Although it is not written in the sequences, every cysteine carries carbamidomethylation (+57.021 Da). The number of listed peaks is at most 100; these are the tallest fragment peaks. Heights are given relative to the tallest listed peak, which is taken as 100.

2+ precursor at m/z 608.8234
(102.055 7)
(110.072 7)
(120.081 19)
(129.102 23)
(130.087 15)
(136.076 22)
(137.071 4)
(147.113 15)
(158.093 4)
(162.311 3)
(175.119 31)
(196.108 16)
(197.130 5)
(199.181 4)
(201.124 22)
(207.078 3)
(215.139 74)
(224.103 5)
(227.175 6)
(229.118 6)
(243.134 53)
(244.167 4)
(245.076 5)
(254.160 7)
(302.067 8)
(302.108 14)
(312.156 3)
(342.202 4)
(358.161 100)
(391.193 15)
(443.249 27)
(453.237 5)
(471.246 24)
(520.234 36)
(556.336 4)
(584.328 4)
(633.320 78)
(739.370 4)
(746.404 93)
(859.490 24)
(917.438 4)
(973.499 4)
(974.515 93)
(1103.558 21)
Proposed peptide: LEDILLETDR
Match confidence: 0.99
Theoretical neutral mass: 1215.6347 Da
Share of listed intensity explained: 80%
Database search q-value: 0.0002
Source protein: Probable methyltransferase PMT14 (At4g18030, Q94EJ6)
Position in protein: 540-549
Organism: Arabidopsis thaliana
Residues whose order the peaks leave open: T8-D9
Peak annotations:
  102.055 immonium E
  158.093 y1-NH3
  175.119 y1
  199.181 internal IL-CO
  201.124 internal DI-CO
  215.139 a2
  227.175 internal IL
  229.118 internal DI
  243.134 b2
  245.076 internal ED
  342.202 internal DIL
  358.161 b3
  391.193 y3
  443.249 a4
  453.237 b4-H2O
  471.246 b4
  520.234 y4
  556.336 a5
  584.328 b5
  633.320 y5
  746.404 y6
  859.490 y7
  974.515 y8
  1103.558 y9

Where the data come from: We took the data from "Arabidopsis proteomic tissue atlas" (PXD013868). The sample material stems from Arabidopsis thaliana. Conditions of this sample: strain: Columbia-0; genotype: wild type. Proteins were digested with trypsin. Fragment spectra were generated by HCD and measured on Q Exactive HF.